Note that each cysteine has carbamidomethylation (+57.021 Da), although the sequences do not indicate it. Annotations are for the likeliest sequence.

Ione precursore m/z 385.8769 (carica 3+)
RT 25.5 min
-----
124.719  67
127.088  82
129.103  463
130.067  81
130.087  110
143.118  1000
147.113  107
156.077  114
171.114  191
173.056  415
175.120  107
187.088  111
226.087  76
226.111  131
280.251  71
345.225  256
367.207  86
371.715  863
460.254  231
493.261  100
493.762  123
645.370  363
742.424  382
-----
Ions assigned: y1 (175.120), y3 (345.225), y4 (460.254), y6 (645.370), y7 (742.424), y7++ (371.715), y10++ (493.261), b2 (171.114), a2 (143.118), int. DG (173.056), y10++ isotope (493.762)
Proposed sequence: GLDGAPGKDGLR (99%)
Formula: C48H82N16O17
Theoretical neutral mass: 1154.6044 Da
Mass error: +3.9 ppm
Bonds covered: 6 of 11

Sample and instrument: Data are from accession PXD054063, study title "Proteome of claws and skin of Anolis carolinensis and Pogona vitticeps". The study's record names Anolis carolinensis and Pogona vitticeps. Sample details: material: back skin. Proteins were cut into peptides with trypsin. Note that the data were acquired on Orbitrap Exploris 480 with HCD fragmentation.